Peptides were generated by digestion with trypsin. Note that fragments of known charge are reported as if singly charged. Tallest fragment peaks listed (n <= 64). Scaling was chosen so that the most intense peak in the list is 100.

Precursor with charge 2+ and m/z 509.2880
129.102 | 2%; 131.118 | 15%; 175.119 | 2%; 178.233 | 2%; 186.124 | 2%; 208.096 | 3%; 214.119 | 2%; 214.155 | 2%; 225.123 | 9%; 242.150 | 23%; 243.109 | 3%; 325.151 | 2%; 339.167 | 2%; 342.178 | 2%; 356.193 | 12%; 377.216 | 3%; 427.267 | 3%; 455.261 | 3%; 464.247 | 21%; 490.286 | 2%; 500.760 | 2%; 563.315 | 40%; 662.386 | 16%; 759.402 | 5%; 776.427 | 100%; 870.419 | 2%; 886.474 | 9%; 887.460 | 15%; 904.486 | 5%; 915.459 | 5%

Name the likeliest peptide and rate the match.
LQNVVSTTR (confidence 99%)

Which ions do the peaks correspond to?
175.119  y1
186.124  internal-NV-CO
214.119  internal-NV
214.155  a2
225.123  b2-NH3
242.150  b2
243.109  internal-QN
339.167  b3-NH3
342.178  internal-QNV
356.193  b3
377.216  y3
427.267  a4
455.261  b4
464.247  y4
563.315  y5
662.386  y6
759.402  y7-NH3
776.427  y7
886.474  y8-H2O
887.460  y8-NH3
904.486  y8

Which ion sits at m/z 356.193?
Peak at m/z 356.193, assigned b3: the first 3 residues (LQN), charge 1+.

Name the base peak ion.
m/z 776.427 is y7: the last 7 residues (NVVSTTR), charge 1+.